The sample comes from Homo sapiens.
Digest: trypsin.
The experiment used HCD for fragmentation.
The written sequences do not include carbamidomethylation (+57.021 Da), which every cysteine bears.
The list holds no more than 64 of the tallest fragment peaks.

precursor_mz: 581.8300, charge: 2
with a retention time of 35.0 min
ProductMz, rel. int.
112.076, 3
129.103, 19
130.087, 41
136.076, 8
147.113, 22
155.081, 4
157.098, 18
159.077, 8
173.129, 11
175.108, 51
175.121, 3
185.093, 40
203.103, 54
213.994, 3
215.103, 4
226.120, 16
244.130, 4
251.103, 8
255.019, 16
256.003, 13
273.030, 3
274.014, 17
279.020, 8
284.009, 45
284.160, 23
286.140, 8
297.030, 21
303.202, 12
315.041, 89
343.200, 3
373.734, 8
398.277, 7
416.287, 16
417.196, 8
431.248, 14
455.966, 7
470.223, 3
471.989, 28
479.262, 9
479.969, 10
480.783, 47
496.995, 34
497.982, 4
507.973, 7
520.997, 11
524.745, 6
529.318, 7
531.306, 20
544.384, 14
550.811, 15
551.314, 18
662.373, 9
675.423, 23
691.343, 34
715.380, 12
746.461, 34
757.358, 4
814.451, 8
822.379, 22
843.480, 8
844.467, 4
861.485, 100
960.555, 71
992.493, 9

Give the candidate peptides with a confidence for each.
TTVDAMKLGVK [0.99]

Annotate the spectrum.
129.10	y1-H2O
130.09	y1-NH3
147.11	y1
157.10	internal GV
175.11	a2
185.09	b2-H2O
203.10	b2
215.10	internal VD
284.16	b3-H2O
286.14	internal VDA
303.20	y3
373.73	y7++
398.28	y4-H2O
416.29	y4
417.20	b4
431.25	y8++
470.22	b5-H2O
480.78	y9++
531.31	y10++
544.38	y5
675.42	y6
746.46	y7
843.48	y8-H2O
844.47	y8-NH3
861.49	y8
960.56	y9